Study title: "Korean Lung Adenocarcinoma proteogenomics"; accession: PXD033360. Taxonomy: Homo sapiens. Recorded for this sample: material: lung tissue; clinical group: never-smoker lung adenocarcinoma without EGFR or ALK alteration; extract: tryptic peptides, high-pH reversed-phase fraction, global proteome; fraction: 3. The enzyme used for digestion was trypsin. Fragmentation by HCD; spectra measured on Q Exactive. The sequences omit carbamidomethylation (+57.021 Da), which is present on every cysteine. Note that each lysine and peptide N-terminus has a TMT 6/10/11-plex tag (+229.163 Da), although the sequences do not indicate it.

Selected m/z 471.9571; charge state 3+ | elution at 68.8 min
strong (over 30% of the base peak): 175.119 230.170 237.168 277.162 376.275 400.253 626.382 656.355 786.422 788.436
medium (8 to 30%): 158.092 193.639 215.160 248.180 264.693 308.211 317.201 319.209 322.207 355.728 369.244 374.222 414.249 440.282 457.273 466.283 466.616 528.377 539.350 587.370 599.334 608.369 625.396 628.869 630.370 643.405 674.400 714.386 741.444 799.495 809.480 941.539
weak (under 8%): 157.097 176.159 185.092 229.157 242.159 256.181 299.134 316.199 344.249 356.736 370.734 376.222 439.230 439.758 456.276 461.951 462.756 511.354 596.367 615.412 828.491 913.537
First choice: RAVSPSNPK (high)
Modifications: only the fixed ones
Precursor error: -0.8 ppm
Explained intensity: 46%
Precursor neutral mass: 1412.849 Da
Matched peaks:
mz,ion
193.64,b1^2
229.16,b2^2
230.17,cleaved tag
237.17,y2^2
299.13,internal-PSN
322.21,b4^2
370.73,b5^2
376.28,y1
414.25,b6^2
440.28,b2-17
462.76,b7-17^2
466.28,prec-17^3
466.62,prec-17^3 iso1
528.38,a3
539.35,b3-17
587.37,y3
615.41,a4
625.40,b4-18
626.38,b4-17
643.41,b4
674.40,y4
809.48,b6-18
913.54,a7
941.54,b7